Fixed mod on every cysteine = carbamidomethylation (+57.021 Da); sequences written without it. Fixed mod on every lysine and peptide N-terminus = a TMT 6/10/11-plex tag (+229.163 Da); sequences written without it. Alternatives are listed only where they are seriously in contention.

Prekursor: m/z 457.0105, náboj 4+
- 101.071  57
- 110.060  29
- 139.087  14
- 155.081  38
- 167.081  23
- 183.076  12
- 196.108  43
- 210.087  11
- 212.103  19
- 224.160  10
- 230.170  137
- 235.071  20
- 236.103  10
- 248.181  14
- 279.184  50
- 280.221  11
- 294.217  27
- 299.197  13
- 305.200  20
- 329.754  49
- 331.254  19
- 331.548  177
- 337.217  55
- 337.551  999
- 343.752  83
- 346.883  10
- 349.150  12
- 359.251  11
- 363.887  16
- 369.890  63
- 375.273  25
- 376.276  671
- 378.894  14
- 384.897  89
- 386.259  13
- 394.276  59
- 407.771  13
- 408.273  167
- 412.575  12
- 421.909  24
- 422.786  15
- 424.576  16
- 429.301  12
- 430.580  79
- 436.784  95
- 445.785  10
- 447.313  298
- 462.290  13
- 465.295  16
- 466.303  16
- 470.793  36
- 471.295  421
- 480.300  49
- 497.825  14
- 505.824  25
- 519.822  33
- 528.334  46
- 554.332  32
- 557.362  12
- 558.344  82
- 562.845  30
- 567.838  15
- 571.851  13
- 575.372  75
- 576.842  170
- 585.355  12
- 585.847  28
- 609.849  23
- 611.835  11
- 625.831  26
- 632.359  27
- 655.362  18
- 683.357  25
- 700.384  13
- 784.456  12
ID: KVEGS[Phospho]PNQAK
Conf.: 0.99
Runners-up: none
PTMs: phosphorylation on S5 | Bonds covered: 7 of 9 | From protein: Ribosome-binding protein 1 (Rrbp1, F1M853) | Species: Rattus norvegicus | Precursor neutral mass: 1824.013 Da | Order taken from the database: S5-N7
Annotated peaks: immonium Q (101.071); internal PN (212.103); y2^2 (224.160); tag ion (230.170); b1^2 (294.217); b2^2 (343.752); y1-17 (359.251); y1 (376.276); b3^2 (408.273); y2-18 (429.301); b4^2 (436.784); y2 (447.313); b5-98^2 (471.295); b6-98^2 (519.822); y3-18 (557.362); y3-17 (558.344); y3 (575.372); b7-98^2 (576.842); b7^2 (625.831)

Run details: Species sampled: Rattus norvegicus. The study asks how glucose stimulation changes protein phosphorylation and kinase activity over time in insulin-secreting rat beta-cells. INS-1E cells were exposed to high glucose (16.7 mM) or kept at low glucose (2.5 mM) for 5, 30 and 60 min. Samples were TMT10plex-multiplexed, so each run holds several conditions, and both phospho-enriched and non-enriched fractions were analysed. The sample: strain: INS-1E; material: cell lysate; medium: Krebs-Ringer bicarbonate HEPES buffer; extract: TiO2 phosphopeptide-enriched; multiplexed conditions: high glucose 16.7 mM and low glucose 2.5 mM at 5, 30 and 60 min. Digestion was done with trypsin. Instrument = LTQ Orbitrap Elite.